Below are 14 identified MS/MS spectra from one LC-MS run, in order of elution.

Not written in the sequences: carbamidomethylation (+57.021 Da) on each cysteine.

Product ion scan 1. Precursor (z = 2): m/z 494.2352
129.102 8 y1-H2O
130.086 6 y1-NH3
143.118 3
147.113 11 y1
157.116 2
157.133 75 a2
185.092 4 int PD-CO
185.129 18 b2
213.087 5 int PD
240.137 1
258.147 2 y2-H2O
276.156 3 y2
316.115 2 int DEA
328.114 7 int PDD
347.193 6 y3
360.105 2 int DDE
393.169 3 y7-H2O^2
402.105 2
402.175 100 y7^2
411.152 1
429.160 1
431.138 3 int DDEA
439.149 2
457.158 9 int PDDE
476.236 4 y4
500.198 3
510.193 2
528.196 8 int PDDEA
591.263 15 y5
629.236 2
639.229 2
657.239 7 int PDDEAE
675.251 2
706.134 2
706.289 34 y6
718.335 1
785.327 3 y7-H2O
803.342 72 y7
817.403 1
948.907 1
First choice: ALPDDEAEK
Probability: 0.99
Close rivals: none in contention
Calculated monoisotopic mass: 986.4557 Da
Mass error: +0.2 ppm
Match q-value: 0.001

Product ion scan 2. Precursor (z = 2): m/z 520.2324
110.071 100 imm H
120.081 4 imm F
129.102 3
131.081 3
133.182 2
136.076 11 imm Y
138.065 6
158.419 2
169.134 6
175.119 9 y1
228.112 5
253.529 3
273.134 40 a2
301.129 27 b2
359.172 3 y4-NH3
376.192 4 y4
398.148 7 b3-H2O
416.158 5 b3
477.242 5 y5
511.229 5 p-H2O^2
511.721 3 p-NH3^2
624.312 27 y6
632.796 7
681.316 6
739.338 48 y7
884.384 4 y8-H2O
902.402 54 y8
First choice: HYDFTGGSR
Probability: 0.99
Close rivals: none in contention
Calculated monoisotopic mass: 1038.4519 Da
Mass error: -1.6 ppm
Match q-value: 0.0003

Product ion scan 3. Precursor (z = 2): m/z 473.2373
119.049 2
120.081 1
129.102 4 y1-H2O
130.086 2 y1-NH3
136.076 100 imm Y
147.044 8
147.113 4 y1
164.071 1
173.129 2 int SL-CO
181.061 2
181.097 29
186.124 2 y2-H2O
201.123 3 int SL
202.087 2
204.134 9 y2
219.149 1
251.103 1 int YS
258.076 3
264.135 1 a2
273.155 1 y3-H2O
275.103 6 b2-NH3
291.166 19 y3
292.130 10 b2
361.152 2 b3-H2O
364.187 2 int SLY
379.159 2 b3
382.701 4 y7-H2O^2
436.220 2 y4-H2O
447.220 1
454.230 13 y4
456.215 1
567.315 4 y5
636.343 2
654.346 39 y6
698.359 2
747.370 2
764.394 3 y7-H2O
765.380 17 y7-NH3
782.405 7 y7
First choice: YQSLYSGK
Probability: 0.99
Close rivals: none in contention
Calculated monoisotopic mass: 944.4603 Da
Mass error: -0.3 ppm
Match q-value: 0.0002

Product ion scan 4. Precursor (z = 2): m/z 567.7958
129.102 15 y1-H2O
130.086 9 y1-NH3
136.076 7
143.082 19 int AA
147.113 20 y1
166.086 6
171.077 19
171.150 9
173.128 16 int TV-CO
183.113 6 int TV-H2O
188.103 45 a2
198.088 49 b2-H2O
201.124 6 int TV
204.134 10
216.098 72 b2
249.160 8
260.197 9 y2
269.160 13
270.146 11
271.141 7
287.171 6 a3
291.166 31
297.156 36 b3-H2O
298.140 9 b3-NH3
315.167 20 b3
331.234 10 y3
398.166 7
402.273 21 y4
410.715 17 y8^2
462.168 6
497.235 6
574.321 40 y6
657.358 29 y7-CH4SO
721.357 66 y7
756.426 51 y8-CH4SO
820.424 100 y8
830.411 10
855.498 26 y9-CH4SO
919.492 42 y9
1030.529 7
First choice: NTVVM(+15.99)GDAALK
Probability: 0.99
Close rivals: none in contention
Calculated monoisotopic mass: 1133.5751 Da
Mass error: +1.8 ppm
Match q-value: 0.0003

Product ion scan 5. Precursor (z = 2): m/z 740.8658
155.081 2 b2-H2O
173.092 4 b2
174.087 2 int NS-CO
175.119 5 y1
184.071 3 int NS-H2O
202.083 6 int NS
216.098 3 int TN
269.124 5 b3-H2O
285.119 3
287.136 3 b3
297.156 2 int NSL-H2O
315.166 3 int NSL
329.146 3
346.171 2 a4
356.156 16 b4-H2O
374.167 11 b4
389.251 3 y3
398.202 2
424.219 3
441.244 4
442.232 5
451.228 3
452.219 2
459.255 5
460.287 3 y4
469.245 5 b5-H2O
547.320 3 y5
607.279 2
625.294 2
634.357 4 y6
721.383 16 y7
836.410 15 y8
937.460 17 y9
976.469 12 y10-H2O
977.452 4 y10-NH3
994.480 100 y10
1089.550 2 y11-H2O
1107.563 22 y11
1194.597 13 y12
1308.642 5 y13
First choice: ATNSLGTDSSSATIR
Probability: 0.99
Close rivals: none in contention
Calculated monoisotopic mass: 1479.7165 Da
Mass error: +0.4 ppm
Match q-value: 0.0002

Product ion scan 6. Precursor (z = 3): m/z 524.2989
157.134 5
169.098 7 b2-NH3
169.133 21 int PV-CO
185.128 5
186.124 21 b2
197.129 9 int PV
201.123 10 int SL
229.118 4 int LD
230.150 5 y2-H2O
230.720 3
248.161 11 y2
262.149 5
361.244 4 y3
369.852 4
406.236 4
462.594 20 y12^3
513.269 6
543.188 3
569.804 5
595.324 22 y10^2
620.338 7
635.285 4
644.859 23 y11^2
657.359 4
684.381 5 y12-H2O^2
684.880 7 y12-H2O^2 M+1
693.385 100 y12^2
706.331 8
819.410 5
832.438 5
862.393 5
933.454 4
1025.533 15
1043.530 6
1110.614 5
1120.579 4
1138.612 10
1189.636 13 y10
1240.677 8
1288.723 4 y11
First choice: GKPVSLDRVEELTK
Probability: 0.90
Close rivals: none in contention
Calculated monoisotopic mass: 1569.8726 Da
Mass error: +1.4 ppm
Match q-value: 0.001

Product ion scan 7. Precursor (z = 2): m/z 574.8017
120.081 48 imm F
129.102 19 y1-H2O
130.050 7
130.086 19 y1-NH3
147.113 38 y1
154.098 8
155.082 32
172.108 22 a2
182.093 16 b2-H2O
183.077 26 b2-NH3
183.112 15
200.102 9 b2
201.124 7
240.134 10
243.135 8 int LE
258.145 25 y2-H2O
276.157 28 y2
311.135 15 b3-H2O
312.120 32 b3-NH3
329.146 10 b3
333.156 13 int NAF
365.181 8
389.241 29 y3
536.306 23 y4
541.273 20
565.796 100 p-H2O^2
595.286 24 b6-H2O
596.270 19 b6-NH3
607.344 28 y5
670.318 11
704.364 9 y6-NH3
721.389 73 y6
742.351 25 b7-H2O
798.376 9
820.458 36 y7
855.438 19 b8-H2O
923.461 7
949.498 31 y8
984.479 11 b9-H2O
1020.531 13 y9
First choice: QAEVNAFLEK
Probability: 0.99
Close rivals: none in contention
Calculated monoisotopic mass: 1147.5873 Da
Mass error: +1.3 ppm
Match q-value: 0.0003

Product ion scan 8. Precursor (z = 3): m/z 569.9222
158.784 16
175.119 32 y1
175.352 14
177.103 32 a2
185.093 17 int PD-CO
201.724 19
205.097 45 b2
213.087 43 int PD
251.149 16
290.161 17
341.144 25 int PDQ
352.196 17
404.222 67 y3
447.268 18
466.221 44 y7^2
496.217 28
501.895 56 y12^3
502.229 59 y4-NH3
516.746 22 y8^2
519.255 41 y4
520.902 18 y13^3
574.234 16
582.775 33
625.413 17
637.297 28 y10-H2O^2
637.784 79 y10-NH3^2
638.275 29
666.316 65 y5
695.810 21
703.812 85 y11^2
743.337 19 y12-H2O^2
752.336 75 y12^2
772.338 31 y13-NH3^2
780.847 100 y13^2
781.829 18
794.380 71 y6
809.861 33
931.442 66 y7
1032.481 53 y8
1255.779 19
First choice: FGPDQMTHQFDTQR
Probability: 0.99
Close rivals: none in contention
Calculated monoisotopic mass: 1706.7471 Da
Mass error: -1.4 ppm
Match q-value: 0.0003

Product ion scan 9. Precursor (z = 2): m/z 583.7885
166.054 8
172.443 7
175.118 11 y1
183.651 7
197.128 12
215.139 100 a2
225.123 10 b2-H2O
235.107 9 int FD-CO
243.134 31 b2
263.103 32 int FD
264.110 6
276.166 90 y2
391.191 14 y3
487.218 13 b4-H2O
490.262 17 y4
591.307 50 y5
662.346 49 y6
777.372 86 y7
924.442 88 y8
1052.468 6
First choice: ELFDATVDTR
Probability: 0.99
Close rivals: none in contention
Calculated monoisotopic mass: 1165.5615 Da
Mass error: +0.8 ppm
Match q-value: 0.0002

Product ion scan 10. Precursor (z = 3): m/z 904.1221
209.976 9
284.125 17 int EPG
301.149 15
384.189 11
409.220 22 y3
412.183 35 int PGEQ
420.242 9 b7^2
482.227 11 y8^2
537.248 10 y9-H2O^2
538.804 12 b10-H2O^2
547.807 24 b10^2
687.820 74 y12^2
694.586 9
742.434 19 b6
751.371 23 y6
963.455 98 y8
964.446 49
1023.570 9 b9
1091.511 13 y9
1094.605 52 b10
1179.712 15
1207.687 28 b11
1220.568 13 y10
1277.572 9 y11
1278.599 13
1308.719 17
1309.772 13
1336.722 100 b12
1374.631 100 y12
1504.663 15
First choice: VFLRPEPPSAIEPGEQPDQVDAYR
Probability: 0.99
Close rivals: none in contention
Calculated monoisotopic mass: 2709.3398 Da
Mass error: +1.7 ppm
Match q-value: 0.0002

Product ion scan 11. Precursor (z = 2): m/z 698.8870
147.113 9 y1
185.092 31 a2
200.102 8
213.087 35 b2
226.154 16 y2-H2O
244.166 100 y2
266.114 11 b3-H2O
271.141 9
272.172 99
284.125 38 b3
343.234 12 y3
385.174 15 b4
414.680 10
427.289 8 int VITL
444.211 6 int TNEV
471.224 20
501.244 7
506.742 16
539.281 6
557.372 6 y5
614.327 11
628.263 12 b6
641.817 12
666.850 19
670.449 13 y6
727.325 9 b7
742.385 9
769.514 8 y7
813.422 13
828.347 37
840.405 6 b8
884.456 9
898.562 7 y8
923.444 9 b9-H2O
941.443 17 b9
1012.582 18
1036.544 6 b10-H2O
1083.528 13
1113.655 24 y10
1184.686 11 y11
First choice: DPATNEVITLVPK
Probability: 0.99
Close rivals: none in contention
Calculated monoisotopic mass: 1395.7609 Da
Mass error: -1.1 ppm
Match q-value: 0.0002
Likely also present: HFTSPEELAAQAAQLGGDPR (3+, m/z 699.01): 272.17 [y2], 501.24 [y5], 614.33 [y6], 742.39 [y7], 813.42 [y8], 828.35 [b7], 884.46 [y9]

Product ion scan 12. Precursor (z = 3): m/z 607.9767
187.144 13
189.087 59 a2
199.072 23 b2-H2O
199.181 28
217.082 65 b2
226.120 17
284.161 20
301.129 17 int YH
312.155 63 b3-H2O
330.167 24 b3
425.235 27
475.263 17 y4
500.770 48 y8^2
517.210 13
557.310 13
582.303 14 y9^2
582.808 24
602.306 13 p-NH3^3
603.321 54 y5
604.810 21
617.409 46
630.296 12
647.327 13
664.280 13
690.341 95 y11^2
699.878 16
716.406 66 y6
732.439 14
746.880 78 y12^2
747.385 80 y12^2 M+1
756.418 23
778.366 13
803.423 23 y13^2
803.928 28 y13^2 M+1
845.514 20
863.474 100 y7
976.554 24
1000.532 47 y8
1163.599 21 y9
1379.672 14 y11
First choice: DTIISEYHFLQAQTR
Probability: 0.99
Close rivals: none in contention
Calculated monoisotopic mass: 1820.9057 Da
Mass error: +1.4 ppm
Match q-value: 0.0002

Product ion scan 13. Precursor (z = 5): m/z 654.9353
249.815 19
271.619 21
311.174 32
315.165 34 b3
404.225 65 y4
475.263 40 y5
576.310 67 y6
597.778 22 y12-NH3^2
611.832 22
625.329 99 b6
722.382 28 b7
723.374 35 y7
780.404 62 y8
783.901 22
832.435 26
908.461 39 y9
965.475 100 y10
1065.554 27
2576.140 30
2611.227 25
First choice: TNVPNVPPPVISTSAAGLSEQM(+15.99)VGQGFTASAAR
Probability: 0.90
Close rivals: none in contention
Calculated monoisotopic mass: 3269.6350 Da
Mass error: +1.6 ppm
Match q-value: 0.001

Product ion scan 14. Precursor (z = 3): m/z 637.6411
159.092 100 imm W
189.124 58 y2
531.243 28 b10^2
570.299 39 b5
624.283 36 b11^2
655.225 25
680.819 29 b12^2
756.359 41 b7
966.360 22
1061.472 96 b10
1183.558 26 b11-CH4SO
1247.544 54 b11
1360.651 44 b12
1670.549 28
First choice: LRNDAGESM(+15.99)AWIQSFLG
Probability: 0.90
Close rivals: none in contention
Calculated monoisotopic mass: 1909.8992 Da
Mass error: +1.2 ppm
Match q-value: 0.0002

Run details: Species in the dataset: Ramazzottius varieornatus and Hypsibius exemplaris. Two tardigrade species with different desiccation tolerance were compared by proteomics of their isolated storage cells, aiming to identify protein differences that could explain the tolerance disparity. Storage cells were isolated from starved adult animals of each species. The proteins underwent trypsin digestion. The instrument in this experiment was Orbitrap Exploris 480; ions were fragmented by HCD.